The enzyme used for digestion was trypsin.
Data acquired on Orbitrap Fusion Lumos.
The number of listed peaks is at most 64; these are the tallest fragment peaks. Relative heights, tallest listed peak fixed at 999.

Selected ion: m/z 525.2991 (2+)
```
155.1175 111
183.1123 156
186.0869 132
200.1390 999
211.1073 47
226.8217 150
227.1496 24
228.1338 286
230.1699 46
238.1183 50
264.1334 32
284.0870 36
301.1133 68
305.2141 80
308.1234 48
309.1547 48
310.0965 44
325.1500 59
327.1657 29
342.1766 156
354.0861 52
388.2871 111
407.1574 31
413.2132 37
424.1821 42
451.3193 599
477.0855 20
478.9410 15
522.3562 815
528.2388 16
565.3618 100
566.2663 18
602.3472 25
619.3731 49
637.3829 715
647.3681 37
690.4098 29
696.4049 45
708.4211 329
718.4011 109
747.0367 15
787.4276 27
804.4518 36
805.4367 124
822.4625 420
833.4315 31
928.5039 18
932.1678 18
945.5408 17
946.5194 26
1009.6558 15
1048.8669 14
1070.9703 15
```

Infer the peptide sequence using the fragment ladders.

The precursor has m/z 525.2991 and charge 2+, which gives a neutral mass of 1048.584 Da.

The y-ion series, read from the C-terminus, with a start of 19.018 (water plus a proton):
y1 451.3193: +432.3015 = K(+304.21)
y2 522.3562: +71.0369 = A
y3 637.3829: +115.0267 = D
y4 708.4211: +71.0382 = A
y5 822.4625: +114.0414 = N
Remaining mass between the last y ion and MH+: 227.13 = a gap that could be A + R, or L/I + N, or Q + V

b series, N-terminal residue first, counted from a proton (1.007):
b2 228.1338: +227.1265 = a gap that could be A + R, or L/I + N, or Q + V
b3 342.1766: +114.0428 = N
b4 413.2132: +71.0366 = A
b5 528.2388: +115.0256 = D
Step from the last b ion to MH+ less water: 503.34 = a gap that could be A + K(+304.21)

Result: [227.1265 Da]NADAK(+304.21), incomplete where a mass is shown.

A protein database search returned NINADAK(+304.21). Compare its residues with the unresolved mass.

227.1265 = NI (calculated 227.127)
Total: 1048.584 Da calculated, 1048.584 Da from the precursor.

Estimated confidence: 98%
Annotated peaks: 451.3193 = y1; 522.3562 = y2; 637.3829 = y3; 708.4211 = y4; 822.4625 = y5; 228.1338 = b2; 342.1766 = b3; 413.2132 = b4; 528.2388 = b5; 619.3731 = y3-H2O; 690.4098 = y4-H2O; 804.4518 = y5-H2O; 805.4367 = y5-NH3; 211.1073 = b2-NH3; 325.1500 = b3-NH3; 200.1390 = a2; 186.0869 = internal NA; 301.1133 = internal NAD; 305.2141 = whole tag